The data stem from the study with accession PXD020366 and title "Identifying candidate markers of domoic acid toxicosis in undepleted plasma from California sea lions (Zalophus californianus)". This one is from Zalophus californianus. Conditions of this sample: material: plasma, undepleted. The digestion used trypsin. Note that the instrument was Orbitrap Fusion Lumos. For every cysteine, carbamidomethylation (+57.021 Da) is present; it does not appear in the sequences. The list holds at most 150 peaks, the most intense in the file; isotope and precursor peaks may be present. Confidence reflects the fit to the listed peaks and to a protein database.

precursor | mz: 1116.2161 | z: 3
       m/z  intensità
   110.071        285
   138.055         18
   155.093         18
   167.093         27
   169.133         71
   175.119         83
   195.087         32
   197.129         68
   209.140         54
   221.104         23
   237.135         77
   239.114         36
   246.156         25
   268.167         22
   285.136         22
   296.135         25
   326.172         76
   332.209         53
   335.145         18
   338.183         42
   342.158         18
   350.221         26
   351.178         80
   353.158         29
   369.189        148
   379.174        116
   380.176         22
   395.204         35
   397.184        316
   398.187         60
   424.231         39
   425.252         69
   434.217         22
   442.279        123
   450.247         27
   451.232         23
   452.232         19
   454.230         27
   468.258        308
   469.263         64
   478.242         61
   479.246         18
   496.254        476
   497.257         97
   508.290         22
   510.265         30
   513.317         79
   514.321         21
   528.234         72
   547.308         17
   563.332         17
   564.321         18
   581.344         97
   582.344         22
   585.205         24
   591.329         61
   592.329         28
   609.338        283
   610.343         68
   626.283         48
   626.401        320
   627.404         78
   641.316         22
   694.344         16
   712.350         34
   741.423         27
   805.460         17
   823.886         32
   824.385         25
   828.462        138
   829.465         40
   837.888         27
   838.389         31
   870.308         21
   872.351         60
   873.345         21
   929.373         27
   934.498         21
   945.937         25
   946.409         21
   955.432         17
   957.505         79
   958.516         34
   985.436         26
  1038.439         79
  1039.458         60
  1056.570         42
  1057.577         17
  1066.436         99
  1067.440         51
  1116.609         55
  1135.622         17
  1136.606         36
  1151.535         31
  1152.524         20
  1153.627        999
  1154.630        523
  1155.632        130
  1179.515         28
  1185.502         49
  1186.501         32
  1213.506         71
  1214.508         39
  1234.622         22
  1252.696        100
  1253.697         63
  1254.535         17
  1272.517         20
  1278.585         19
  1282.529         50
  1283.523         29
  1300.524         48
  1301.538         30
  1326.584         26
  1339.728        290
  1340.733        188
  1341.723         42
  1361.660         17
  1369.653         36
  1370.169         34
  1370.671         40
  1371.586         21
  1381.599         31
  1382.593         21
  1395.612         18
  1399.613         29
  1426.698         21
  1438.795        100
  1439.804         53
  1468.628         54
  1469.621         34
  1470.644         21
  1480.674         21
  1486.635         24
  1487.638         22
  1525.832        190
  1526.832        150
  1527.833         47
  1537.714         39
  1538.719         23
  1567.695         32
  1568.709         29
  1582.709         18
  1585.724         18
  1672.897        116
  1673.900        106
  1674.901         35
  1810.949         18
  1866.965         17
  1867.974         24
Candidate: TGTHVLPVEQGDMN[Deamidated]GHFSVSVPVESDIAPVAR 0.90
Theoretical neutral mass: 3345.6300 Da
Bond coverage: 23 of 31
Protein: Alpha-2-macroglobulin (LOC113922167, A0A6J2D0A8)
Position in protein: 508-539
Measured neutral mass: 3345.626 Da
Assignments:
* 175.119 = y1
* 246.156 = y2
* 442.279 = y4
* 513.317 = y5
* 626.401 = y6
* 741.423 = y7
* 828.462 = y8
* 957.505 = y9
* 1056.570 = y10
* 1153.627 = y11
* 1252.696 = y12
* 1339.728 = y13
* 1438.795 = y14
* 1525.832 = y15
* 1672.897 = y16
* 1866.965 = y18
* 1369.653 = y26(2+)
* 397.184 = b4
* 496.254 = b5
* 609.338 = b6
* 805.460 = b8
* 934.498 = b9
* 1234.622 = b12
* 1480.674 = b14
* 1537.714 = b15
* 837.888 = b16(2+)
* 425.252 = y4-17
* 1135.622 = y11-18
* 1136.606 = y11-17
* 379.174 = b4-18
* 478.242 = b5-18
* 591.329 = b6-18
* 945.937 = b18-18(2+)
* 369.189 = a4
* 468.258 = a5
* 581.344 = a6
* 167.093 = int GH-28
* 169.133 = int PV-28
* 195.087 = int GH
* 197.129 = int PV
* 209.140 = int HV-28
* 221.104 = int TH-18
* 237.135 = int HV
* 239.114 = int TH
* 268.167 = int APV
* 285.136 = int HF
* 296.135 = int GTH
* 326.172 = int PVE
* 338.183 = int THV
* 342.158 = int GHF
* 350.221 = int HVL
* 395.204 = int GTHV
* 454.230 = int PVEQ
* 528.234 = int PVESD
* 626.283 = int PVEQGD
* 641.316 = int PVESDI
* 110.071 = immonium H
* 380.176 = b4-18 iso1
* 398.187 = b4 iso1
* 469.263 = a5 iso1
* 479.246 = b5-18 iso1
* 497.257 = b5 iso1
* 514.321 = y5 iso1
* 582.344 = a6 iso1
* 592.329 = b6-18 iso1
* 610.343 = b6 iso1
* 627.404 = y6 iso1
* 829.465 = y8 iso1
* 838.389 = b16(2+) iso1
* 958.516 = y9 iso1
* 1057.577 = y10 iso1
* 1154.630 = y11 iso1
* 1155.632 = y11 iso2
* 1253.697 = y12 iso1
* 1340.733 = y13 iso1
* 1439.804 = y14 iso1
* 1526.832 = y15 iso1
* 1527.833 = y15 iso2
* 1538.719 = b15 iso1
* 1673.900 = y16 iso1
* 1674.901 = y16 iso2
* 1867.974 = y18 iso1